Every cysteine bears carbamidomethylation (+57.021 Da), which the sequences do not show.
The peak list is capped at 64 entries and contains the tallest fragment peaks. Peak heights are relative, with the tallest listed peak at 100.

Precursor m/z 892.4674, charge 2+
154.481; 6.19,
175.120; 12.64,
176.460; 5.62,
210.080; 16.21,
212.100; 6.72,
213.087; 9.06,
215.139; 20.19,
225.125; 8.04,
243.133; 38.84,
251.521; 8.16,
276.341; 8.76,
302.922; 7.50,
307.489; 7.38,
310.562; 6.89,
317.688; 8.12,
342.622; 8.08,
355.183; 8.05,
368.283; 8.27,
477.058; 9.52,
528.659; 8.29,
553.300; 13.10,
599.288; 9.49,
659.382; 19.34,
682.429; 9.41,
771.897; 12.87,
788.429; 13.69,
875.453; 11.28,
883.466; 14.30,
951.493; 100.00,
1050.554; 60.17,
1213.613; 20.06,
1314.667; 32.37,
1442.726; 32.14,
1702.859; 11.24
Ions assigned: y1 +R = 175.120; y6 = 659.382; y7 +E = 788.429; y8 +Y = 951.493; y9 +V = 1050.554; y10 +Y = 1213.613; y11 +T = 1314.667; y12 +Q = 1442.726; b2 +EL = 243.133; b2-H2O = 225.125; b5-H2O = 553.300; a2 = 215.139; p-H2O 2+ = 883.466
Plausible peptides:
1. ELVQTYVYEGVEAKR (0.99)
Precursor error: +2.8 ppm
Protein match: Fatty acid-binding protein, intestinal (FABP2, P12104)
Position in protein: 113-127
Precursor neutral mass: 1782.920 Da

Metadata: Taxonomy: Homo sapiens. Fragmentation = HCD.